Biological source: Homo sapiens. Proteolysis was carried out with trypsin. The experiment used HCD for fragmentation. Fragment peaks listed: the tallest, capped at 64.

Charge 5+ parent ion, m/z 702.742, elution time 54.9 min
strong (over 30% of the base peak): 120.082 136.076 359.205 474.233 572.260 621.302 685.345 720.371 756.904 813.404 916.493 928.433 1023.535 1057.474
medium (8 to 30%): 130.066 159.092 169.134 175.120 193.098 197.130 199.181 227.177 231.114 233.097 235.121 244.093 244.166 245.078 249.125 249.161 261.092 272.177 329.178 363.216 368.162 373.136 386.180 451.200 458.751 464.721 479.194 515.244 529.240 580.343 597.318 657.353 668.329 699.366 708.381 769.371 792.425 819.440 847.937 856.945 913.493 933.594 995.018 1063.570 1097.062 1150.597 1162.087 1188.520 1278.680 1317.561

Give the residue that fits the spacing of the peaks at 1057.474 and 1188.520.
The two peaks differ by 131.046; this matches methionine (M), residue mass 131.040.

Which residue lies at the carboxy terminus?
The residue is arginine (R).

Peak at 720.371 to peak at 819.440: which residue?
Observed difference: 99.069. Matching residue: valine (V). Residue mass: 99.068.

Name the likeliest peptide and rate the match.
NDRWIQDEMEFGYIEAPHKSFPVVFDSPR, 0.99

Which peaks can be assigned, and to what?
621.302 (y5), 720.371 (y6), 916.493 (y8), 685.345 (b5), 359.205 (y3), 1057.474 (b8), 136.076 (Imm-Y), 120.082 (Imm-F), 474.233 (y4), 928.433 (b7), 756.904 (y13++), 572.260 (b4), 813.404 (b6), 1023.535 (y18++), 261.092 (int(EM)), 245.078 (int(DE)), 1150.597 (y10), 856.945 (y15++), 913.493 (y16++), 1097.062 (y19++), 819.440 (y7), 458.751 (y8++), 657.353 (a5), 792.425 (y14++), 386.180 (b3), 233.097 (int(EM-CO)), 368.162 (int(FGY)), 1278.680 (y11), 529.240 (b8++), 159.092 (Imm-W), 235.121 (int(PH)), 1317.561 (b10), 244.093 (int(QD)), 197.130 (int(PV)), 1188.520 (b9), 169.134 (int(PV-CO)), 847.937 (y15-H2O++), 464.721 (b7++), 708.381 (y12++), 995.018 (y17++), 175.120 (y1), 1063.570 (y9), 373.136 (int(QDE)), 363.216 (int(PHK)), 272.177 (y2), 597.318 (int(PHKSF))

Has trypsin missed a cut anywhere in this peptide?
2 missed, following R3 and K19.

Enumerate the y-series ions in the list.
y1, y2, y3, y4, y5, y6, y7, y8, y9, y10, y11, y12, y13, y14, y15, y16, y17, y18 and y19.